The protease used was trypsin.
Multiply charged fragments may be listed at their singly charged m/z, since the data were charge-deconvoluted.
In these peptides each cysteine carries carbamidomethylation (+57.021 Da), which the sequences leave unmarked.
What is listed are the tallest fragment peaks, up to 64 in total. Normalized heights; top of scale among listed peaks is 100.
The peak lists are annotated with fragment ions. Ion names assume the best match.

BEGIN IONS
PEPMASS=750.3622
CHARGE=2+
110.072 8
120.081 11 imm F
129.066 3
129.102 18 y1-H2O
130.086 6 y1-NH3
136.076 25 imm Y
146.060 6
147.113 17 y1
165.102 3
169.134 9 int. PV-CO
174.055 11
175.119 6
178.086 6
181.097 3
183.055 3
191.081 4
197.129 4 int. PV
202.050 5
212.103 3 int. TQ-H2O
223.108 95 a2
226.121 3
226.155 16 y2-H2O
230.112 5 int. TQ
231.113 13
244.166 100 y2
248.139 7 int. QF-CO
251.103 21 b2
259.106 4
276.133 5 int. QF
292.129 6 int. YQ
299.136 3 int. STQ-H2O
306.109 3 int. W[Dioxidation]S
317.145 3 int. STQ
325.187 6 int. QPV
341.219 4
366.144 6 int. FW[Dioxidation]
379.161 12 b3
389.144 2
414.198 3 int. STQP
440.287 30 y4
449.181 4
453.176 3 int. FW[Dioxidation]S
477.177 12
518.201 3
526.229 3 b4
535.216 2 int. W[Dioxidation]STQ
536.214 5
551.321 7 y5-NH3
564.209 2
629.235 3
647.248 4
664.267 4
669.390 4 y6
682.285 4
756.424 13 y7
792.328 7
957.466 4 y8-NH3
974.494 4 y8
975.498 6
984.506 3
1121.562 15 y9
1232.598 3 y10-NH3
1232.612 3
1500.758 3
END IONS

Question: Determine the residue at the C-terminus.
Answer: Lysine, K.

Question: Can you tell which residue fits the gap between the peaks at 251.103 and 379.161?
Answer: The gap amounts to 128.058; the matching residue is glutamine (Q) at residue mass 128.059.

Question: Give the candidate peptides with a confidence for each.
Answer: SYQFW[Dioxidation]STQPVPK (probable, 90%)